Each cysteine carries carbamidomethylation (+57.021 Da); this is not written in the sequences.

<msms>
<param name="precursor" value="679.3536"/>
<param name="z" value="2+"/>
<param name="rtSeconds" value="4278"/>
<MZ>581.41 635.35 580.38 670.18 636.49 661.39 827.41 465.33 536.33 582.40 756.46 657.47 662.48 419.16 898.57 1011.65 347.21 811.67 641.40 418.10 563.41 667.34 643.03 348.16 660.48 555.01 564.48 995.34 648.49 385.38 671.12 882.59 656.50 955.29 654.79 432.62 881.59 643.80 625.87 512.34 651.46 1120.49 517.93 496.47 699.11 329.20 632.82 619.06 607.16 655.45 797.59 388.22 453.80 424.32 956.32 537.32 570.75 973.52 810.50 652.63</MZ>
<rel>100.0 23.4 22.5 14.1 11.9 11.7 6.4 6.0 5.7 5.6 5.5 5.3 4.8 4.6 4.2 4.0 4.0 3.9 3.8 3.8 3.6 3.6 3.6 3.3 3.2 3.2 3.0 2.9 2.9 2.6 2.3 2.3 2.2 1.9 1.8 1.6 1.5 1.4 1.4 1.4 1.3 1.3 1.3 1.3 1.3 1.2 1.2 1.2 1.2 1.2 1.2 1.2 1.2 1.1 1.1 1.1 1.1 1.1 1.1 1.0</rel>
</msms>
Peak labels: 385.38 is y3, 756.46 is y7, 827.41 is y8, 898.57 is y9, 1011.65 is y10, 347.21 is b3, 667.34 is y6-H2O, 670.18 is prec-H2O 2+
Potential peptides:
1) CSVLAAANSVFGR[Label:13C(6)], 0.90
Mods: a heavy SILAC label on R13; Formula: C51[13C]6H94N18O18S; Theoretical neutral mass: 1356.6915 Da; Precursor error: +0.8 ppm; Cleavages seen: 5 of 12; Protein's organism: Mus musculus; Order not fixed by the main ion series: C1-V3, A7-V10, F11-R13

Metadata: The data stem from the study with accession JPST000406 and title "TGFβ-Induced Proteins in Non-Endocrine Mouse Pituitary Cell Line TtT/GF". The sample was sourced from Mus musculus. Sample conditions: strain: TtT/GF; material: cultured cells; silac mix: vehicle (light) and TGFβ (heavy); fraction: fraction 20. The proteins had been digested by trypsin. The peptides were measured on LTQ Orbitrap. Expect fragment mass errors of up to 0.5 m/z.